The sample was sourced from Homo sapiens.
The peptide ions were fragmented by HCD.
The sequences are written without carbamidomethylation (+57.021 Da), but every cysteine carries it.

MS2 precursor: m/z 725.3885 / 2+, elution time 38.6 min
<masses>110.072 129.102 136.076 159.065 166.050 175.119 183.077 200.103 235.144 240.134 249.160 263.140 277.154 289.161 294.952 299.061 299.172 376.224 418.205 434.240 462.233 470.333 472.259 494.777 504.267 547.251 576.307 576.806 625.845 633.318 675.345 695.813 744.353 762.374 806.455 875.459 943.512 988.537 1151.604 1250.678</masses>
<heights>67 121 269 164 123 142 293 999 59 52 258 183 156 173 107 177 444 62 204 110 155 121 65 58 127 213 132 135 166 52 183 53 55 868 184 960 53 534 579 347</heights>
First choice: AQVYILSKEEGGR, probability 0.99
PTMs: none
Molecular formula: C63H104N18O21
Precursor mass error: +0.1 ppm
Intensity explained: 84%
Organism: Homo sapiens
Fragment annotation: immonium Y at 136.076 | y1 at 175.119 | b2-NH3 at 183.077 | b2 at 200.103 | internal VY-CO at 235.144 | internal YI-CO at 249.160 | internal VY at 263.140 | internal YI at 277.154 | y3 at 289.161 | b3 at 299.172 | internal VYI at 376.224 | y4 at 418.205 | a4 at 434.240 | b4 at 462.233 | y9++ at 494.777 | y5 at 547.251 | y10++ at 576.307 | y10++ isotope at 576.806 | y11++ at 625.845 | y6 at 675.345 | y7-H2O at 744.353 | y7 at 762.374 | y8 at 875.459 | y9 at 988.537 | y10 at 1151.604 | y11 at 1250.678